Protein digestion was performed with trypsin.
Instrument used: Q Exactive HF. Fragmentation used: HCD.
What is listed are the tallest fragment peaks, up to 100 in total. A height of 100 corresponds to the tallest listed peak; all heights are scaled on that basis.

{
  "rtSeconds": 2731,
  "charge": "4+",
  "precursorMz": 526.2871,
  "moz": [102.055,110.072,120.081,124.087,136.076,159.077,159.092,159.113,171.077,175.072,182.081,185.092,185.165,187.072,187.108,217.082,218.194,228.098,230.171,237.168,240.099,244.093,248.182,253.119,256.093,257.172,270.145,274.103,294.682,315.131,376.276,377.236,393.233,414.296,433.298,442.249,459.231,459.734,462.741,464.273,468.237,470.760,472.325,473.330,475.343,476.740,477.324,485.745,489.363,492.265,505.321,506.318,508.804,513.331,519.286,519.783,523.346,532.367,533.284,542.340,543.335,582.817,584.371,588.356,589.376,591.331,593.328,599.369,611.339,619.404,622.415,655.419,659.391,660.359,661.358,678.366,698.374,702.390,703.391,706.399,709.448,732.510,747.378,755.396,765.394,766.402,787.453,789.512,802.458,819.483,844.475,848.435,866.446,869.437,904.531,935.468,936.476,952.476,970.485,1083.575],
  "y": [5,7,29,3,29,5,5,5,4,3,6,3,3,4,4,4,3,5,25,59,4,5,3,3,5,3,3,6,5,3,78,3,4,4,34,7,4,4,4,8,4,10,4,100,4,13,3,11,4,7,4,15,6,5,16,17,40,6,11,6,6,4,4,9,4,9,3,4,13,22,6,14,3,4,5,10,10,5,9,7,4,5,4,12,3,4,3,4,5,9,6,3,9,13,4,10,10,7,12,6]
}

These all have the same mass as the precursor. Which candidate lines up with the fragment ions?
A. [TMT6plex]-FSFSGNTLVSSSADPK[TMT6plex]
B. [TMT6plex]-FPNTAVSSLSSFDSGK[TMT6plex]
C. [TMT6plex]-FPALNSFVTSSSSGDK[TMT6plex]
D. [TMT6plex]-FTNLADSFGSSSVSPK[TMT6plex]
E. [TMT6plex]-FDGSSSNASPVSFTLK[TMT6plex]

Answer A: [TMT6plex]-FSFSGNTLVSSSADPK[TMT6plex]. Totals of matched b and y ions: 14 for A, 3 for B, 2 for C, 4 for D and 4 for E.

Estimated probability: 99%
Annotation:
imm F 120.081
whole tag 230.171
y2²⁺ 237.168
int. SAD-H2O 256.093
int. SAD 274.103
y3²⁺ 294.682
y1 376.276
b1 377.236
b2 464.273
y2 473.330
y3 588.356
b3-H2O 593.328
b3 611.339
y4 659.391
b4 698.374
b5 755.396
b6 869.437
b7-H2O 952.476
b7 970.485
b8 1083.575